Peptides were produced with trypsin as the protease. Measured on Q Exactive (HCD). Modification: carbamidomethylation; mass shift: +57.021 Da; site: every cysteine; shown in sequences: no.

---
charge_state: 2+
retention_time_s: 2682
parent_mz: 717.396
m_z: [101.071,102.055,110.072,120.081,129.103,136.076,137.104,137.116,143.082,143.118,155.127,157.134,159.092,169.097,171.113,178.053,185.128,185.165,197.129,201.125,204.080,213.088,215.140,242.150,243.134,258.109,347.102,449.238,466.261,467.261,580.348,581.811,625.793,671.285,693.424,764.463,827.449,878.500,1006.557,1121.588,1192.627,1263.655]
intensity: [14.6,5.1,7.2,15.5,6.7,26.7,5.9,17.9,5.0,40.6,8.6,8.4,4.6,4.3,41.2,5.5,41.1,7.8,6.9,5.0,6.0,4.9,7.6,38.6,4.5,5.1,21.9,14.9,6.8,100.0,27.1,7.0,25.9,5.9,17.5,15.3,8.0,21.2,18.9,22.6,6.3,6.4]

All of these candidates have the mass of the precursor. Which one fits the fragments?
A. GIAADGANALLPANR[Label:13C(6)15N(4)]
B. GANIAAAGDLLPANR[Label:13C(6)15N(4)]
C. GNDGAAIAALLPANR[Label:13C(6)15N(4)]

A, sequence GIAADGANALLPANR[Label:13C(6)15N(4)].

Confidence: 99%
Fragment matches: 185.13 -> y_1, 467.26 -> y_4, 580.35 -> y_5, 693.42 -> y_6, 764.46 -> y_7, 878.50 -> y_8, 1006.56 -> y_10, 1121.59 -> y_11, 1192.63 -> y_12, 1263.66 -> y_13, 171.11 -> b_2, 242.15 -> b_3, 143.12 -> a_2, 143.08 -> internal AA, 169.10 -> internal PA, 258.11 -> internal AAD